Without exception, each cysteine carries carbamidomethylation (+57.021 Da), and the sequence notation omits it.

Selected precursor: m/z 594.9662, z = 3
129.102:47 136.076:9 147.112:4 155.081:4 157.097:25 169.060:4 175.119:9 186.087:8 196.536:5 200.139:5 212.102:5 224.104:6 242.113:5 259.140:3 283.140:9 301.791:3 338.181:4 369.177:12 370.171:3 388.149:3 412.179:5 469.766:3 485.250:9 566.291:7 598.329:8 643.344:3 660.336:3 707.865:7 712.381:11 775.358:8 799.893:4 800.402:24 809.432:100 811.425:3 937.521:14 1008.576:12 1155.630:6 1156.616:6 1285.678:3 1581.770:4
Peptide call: SPGQEEFAKPNLFYR
Posterior probability: 99%
Other possibilities: none found
Modified residues: none
Elemental formula: C82H119N21O24
Theoretical neutral mass: 1781.8737 Da
Precursor mass error: +1.7 ppm
Backbone bonds with an ion: 12 of 14
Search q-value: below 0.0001
Measured neutral mass: 1781.877 Da
Residues whose order the peaks leave open: S1-P2
Assignments: 136.08: imm(Y); 155.08: internal PG; 157.10: a2; 175.12: y1; 186.09: internal GQ; 200.14: internal AK; 212.10: internal PN; 224.10: b3-H2O; 242.11: b3; 283.14: internal PGQ; 338.18: y2; 370.17: b4; 412.18: internal PGQE; 485.25: y3; 598.33: y4; 712.38: y5; 799.89: y13²⁺; 809.43: y6; 937.52: y7; 1008.58: y8; 1155.63: y9; 1581.77: y13-NH3

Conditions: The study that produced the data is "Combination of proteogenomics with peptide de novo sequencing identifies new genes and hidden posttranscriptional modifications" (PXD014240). organism=Sordaria macrospora. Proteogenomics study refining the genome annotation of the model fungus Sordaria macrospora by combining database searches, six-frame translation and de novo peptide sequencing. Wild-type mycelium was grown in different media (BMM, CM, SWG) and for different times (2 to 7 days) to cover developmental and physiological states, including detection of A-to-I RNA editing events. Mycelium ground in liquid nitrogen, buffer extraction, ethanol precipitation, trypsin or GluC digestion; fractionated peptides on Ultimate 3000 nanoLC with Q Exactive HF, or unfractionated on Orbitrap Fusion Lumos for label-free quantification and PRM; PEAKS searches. Digestion: trypsin.